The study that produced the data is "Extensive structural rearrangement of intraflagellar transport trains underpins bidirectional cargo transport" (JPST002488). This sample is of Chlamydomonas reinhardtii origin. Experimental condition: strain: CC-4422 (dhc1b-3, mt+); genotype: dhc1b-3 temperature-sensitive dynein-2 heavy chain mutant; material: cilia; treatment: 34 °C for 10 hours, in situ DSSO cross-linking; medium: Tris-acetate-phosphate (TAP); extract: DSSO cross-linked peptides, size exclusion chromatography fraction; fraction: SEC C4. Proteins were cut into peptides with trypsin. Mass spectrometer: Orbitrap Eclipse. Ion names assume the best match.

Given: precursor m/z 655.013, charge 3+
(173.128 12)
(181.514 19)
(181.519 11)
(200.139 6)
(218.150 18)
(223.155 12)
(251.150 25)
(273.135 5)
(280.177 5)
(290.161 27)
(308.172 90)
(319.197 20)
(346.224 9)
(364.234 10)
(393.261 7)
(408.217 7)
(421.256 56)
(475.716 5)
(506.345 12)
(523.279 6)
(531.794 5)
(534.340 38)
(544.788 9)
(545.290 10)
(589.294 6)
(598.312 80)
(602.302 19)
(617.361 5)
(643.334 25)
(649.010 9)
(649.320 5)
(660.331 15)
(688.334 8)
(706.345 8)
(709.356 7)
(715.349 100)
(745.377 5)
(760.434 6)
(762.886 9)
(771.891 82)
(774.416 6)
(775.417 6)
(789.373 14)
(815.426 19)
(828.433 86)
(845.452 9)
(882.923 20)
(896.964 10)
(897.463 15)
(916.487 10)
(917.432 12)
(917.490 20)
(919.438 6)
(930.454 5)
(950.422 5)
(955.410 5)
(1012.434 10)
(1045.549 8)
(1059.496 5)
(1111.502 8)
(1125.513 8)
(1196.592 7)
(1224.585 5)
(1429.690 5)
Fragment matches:
y2 +AK	218.150
y3 +T	319.197
y7	617.361
y11^2	544.788
y12^2 +D	602.302
y14 +PE	1429.690
y14^2	715.349
y15^2 +L	771.891
y16^2 +L	828.433
y17^2 +H	896.964
y17^3	598.312
b3 +GLH	308.172
b4 +L	421.256
b5 +L	534.340
b7 +PE	760.434
b13^2	709.356
y2-18	200.139
y14-18^2	706.345
y15-18^2	762.886
b3-18	290.161
a3	280.177
a4	393.261
a5	506.345
p-18^3	649.010
LH-28 internal	223.155
LH internal	251.150
LHL internal	364.234
y11^2 iso1	545.290
y17^2 iso1	897.463
Candidate peptides:
- GLHLLPEDRDAEAAGVTAK (99%)
PTMs: none
Molecular formula: C84H139N25O29
Theoretical neutral mass: 1962.0171 Da
Share of listed intensity explained: 70%
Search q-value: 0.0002
Measured neutral mass: 1962.017 Da
Further peaks fit a co-eluting peptide: LFREVEAAQQEANDNVK, charge 3, m/z 654.33; its peaks: y5 589.294, y6 660.331, b6 774.416, y7 789.373, b7 845.452, b8 916.487, y8 917.432